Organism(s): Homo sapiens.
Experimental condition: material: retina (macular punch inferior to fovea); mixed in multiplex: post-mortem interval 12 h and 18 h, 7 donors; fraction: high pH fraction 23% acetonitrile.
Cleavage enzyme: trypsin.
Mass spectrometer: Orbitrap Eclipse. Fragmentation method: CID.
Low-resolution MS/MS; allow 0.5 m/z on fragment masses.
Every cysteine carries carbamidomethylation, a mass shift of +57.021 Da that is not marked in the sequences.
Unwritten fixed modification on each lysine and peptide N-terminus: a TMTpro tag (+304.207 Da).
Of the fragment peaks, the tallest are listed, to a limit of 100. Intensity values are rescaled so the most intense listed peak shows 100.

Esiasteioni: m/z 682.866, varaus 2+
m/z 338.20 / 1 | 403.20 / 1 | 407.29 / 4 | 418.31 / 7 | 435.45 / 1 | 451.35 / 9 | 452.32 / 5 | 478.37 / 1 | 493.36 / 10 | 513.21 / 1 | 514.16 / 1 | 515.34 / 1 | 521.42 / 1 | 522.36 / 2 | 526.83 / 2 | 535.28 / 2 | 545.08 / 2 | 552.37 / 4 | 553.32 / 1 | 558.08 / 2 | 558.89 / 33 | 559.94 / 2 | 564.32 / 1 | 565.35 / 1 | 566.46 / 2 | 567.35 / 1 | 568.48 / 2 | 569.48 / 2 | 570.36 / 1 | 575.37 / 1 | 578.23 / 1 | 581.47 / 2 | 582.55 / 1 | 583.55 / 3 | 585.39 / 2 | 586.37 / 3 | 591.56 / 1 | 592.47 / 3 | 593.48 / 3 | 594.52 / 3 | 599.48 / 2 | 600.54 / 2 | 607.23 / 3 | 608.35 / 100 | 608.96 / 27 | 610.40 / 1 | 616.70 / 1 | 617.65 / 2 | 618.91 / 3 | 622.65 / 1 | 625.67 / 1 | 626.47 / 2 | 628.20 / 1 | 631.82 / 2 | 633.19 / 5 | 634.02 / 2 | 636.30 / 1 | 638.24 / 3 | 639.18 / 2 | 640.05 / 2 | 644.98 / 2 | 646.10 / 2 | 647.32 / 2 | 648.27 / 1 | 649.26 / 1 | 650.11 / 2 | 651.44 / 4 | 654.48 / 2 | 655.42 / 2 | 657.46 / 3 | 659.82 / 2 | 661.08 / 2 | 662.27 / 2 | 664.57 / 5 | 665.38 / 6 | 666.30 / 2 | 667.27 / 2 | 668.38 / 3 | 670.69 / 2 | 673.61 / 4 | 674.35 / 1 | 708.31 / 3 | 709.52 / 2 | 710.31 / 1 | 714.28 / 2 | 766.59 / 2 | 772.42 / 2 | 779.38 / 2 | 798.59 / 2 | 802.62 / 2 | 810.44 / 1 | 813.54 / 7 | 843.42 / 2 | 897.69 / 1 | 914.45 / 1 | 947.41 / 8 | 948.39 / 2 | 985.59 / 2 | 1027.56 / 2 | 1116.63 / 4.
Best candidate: LPAAGVGDMVM
Certainty: strong, 90%
Intensity explained: 13%; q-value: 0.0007; Taxon: Homo sapiens; Observed mass: 1363.717 Da; Cleavage: one end was not made by the enzyme; Order not shown by the fragments: P2-A3, G7-D8, V10-M11
Peaks accounted for:
m/z 418.31: b1
m/z 552.37: y5
m/z 553.32: y5 isotope
m/z 586.37: b3
m/z 651.44: y6
m/z 657.46: b4
m/z 708.31: y7
m/z 779.38: y8
m/z 813.54: b6
m/z 947.41: y10
m/z 948.39: y10 isotope
m/z 985.59: b8
m/z 1116.63: b9